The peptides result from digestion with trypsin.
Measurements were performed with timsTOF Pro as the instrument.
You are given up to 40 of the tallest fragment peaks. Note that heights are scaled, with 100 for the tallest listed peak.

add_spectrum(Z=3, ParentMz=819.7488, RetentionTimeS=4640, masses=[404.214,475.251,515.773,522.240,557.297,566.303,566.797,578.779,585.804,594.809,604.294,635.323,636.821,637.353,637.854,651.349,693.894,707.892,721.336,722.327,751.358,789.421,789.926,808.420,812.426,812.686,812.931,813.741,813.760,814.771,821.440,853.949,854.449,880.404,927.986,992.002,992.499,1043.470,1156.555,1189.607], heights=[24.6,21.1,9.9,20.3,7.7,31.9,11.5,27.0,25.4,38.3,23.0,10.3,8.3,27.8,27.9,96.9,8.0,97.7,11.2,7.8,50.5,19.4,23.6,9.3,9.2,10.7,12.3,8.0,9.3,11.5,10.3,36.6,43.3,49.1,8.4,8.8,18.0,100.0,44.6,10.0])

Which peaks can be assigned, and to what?
404.214 = y3 +QEK; 475.251 = y4 +A; 604.294 = y5 +E; 751.358 = y6 +F; 880.404 = y7 +E; 1043.470 = y8 +Y; 522.240 = y8++; 1156.555 = y9 +L; 578.779 = y9++; 635.323 = y10++ +I; 721.336 = b6; 515.773 = b9++ +VPL; 566.303 = b10++ +T; 594.809 = b11++ +G; 651.349 = b12++ +I; 707.892 = b13++ +L; 789.421 = b14++ +Y; 853.949 = b15++ +E; 992.002 = b17++ +FE; 557.297 = b10-H2O++; 585.804 = b11-H2O++; 813.741 = parent-H2O+++; 789.926 = b14++ iso1; 854.449 = b15++ iso1; 992.499 = b17++ iso1

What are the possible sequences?
PHPEIM[Oxidation]VPLTGILYEFEAQEK, probability 0.95

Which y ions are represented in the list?
y3, y4, y5, y6, y7, y8, y9 and y10.

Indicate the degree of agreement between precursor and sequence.
From the calculated m/z, 819.7505, an error of -2.1 ppm follows.

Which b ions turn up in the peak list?
b6, b9, b10, b11, b12, b13, b14, b15 and b17.

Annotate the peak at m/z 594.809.
Peak m/z 594.809 -> b11++: the first 11 residues (PHPEIMVPLTG), charge 2+.